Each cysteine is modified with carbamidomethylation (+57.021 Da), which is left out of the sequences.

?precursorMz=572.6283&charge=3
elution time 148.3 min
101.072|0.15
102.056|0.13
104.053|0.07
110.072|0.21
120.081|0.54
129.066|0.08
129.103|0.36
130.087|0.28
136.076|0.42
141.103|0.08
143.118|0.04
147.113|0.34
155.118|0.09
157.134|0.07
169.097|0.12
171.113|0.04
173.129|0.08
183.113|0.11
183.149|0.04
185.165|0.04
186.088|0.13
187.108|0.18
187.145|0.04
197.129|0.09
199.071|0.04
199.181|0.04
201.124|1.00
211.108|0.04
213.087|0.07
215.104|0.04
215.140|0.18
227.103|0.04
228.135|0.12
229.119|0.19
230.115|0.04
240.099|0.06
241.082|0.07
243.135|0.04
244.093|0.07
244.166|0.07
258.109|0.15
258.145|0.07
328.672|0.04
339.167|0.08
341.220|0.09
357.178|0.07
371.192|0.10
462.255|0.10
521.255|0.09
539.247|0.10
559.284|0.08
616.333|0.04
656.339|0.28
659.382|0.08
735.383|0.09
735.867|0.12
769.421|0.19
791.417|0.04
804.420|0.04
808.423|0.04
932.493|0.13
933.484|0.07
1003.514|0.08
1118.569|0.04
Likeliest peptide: N[+0.9840]LQEINAYIGHSVEK
Reliability: medium, 65%
Close rivals: NLQ[+0.9840]EINAYIGHSVEK (very low, 30%)
Species: Homo sapiens
Interpreted peaks (first sequence): 101.072 (Imm-Q) | 102.056 (Imm-E) | 110.072 (Imm-H) | 129.103 (y1-H2O) | 130.087 (y1-NH3) | 136.076 (Imm-Y) | 143.118 (int IG-CO) | 147.113 (y1) | 169.097 (int SV-H2O) | 171.113 (int IG) | 186.088 (int NA) | 187.108 (int SV) | 201.124 (a2) | 211.108 (b2-H2O) | 215.140 (int EI-CO) | 228.135 (int IN) | 229.119 (b2) | 230.115 (int QE-CO) | 240.099 (int QE-H2O) | 243.135 (int EI) | 258.109 (int QE) | 258.145 (y2-H2O) | 328.672 (y6++) | 339.167 (b3-H2O) | 357.178 (b3) | 371.192 (int LQE) | 462.255 (y4) | 559.284 (y10++) | 656.339 (y6) | 735.867 (y13-NH3++) | 769.421 (y7) | 932.493 (y8) | 1003.514 (y9)

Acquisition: Sample organism: Homo sapiens. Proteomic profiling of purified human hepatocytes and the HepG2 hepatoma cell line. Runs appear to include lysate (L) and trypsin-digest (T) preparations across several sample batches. Conditions of this sample: method: Q Exactive, LC-MS/MS. Protease: trypsin. The peptide ions were fragmented by HCD.